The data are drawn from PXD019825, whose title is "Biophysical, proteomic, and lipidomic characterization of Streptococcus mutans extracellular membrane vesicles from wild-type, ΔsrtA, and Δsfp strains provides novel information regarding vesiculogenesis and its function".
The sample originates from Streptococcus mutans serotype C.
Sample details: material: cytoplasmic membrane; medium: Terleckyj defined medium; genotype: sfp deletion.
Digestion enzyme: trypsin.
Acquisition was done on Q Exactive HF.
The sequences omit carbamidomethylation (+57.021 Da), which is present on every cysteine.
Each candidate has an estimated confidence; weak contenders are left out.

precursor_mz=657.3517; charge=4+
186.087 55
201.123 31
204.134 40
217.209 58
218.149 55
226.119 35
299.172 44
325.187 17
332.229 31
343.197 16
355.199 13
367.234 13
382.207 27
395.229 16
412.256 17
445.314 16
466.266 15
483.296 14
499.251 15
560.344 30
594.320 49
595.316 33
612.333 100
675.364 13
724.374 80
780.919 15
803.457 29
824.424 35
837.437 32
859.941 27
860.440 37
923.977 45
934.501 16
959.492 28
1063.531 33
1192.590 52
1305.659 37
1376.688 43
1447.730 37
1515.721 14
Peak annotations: {"y2": 204.134, "y3": 332.229, "y4": 445.314, "y5": 560.344, "y6": 675.364, "y7": 803.457, "y8": 934.501, "y9": 1063.531, "y10": 1192.590, "y11": 1305.659, "y12": 1376.688, "y13": 1447.730, "y13++": 724.374, "y14++": 780.919, "y15++": 824.424, "y16++": 859.941, "y18++": 923.977, "y19++": 959.492, "b2": 186.087, "b3": 299.172, "b4": 412.256, "b5": 483.296, "b6": 612.333, "b9": 837.437, "b4-NH3": 395.229, "b5-NH3": 466.266, "b6-H2O": 594.320, "b6-NH3": 595.316, "internal-SI": 201.123, "internal-PAG": 226.119, "internal-AASI": 343.197, "y16++ isotope": 860.440}
Candidates, best first: {"QGIIAEPAGAASIAALEEMKDDIKGK": 0.99}
Molecular formula: C113H192N30O39S
Intensity explained: 84%
Backbone bonds with an ion: 23 of 25
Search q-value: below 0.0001
Precursor neutral mass: 2625.378 Da
Residues the ladder does not order: Q1-G2, G25-K26